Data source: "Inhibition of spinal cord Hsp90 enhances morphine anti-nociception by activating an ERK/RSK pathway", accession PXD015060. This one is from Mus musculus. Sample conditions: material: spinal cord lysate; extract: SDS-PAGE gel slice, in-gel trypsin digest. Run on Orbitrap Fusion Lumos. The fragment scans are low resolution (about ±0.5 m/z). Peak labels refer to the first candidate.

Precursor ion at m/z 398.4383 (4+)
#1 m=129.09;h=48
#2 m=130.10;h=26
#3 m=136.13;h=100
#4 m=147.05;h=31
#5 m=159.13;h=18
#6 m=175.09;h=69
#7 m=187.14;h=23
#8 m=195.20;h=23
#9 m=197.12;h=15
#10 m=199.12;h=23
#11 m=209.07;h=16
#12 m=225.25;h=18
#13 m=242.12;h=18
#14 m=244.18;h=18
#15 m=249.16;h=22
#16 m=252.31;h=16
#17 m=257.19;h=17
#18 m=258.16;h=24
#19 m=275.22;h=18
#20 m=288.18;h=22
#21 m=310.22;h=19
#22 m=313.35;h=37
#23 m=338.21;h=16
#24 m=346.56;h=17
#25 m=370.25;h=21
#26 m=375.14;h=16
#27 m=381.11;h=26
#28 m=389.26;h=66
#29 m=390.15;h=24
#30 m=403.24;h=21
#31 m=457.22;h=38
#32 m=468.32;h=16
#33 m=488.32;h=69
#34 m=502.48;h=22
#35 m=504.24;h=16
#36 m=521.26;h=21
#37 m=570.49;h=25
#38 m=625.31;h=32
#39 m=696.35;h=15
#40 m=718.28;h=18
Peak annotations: 136.13 imm Y, 175.09 y1, 195.20 y3(2+), 249.16 b2, 288.18 y2, 313.35 y5(2+), 381.11 y10(3+), 389.26 y3, 390.15 y3 isotope, 488.32 y4, 502.48 y9(2+), 625.31 y5, 696.35 y6
Best hit: M[+15.9949]TDSHGSYAHVTIR
Est. probability: 0.99
Mass error: -1.0 ppm
Bonds covered: 9 of 13
Organism: Mus musculus
Measured neutral mass: 1589.724 Da
Order not fixed by the main ion series: M1-T2, D3-S4, G6-Y8